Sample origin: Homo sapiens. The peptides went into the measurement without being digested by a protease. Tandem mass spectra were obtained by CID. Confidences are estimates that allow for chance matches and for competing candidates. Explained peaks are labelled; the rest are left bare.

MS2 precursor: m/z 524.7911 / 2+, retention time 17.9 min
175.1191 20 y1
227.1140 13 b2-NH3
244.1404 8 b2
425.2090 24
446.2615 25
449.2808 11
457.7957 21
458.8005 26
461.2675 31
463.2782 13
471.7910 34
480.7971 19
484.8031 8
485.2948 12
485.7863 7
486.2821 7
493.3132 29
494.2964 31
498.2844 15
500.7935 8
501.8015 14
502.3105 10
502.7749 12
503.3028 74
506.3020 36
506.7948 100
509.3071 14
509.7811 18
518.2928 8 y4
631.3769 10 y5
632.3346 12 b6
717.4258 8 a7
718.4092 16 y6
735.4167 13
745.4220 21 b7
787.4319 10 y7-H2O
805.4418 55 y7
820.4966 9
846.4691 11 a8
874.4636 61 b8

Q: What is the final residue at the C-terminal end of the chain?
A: Arginine, i.e. R.

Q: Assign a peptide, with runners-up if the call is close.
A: SRSSITLER
Certainty: 99%

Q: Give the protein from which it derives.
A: Tyrosine-protein kinase Fgr (FGR, P09769), residues 259 to 267.

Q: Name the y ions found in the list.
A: y1, y4, y5, y6 and y7.

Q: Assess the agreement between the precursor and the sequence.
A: Compared with the calculated m/z (524.7909), the error amounts to +0.4 ppm.

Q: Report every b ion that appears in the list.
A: b2, b6, b7 and b8.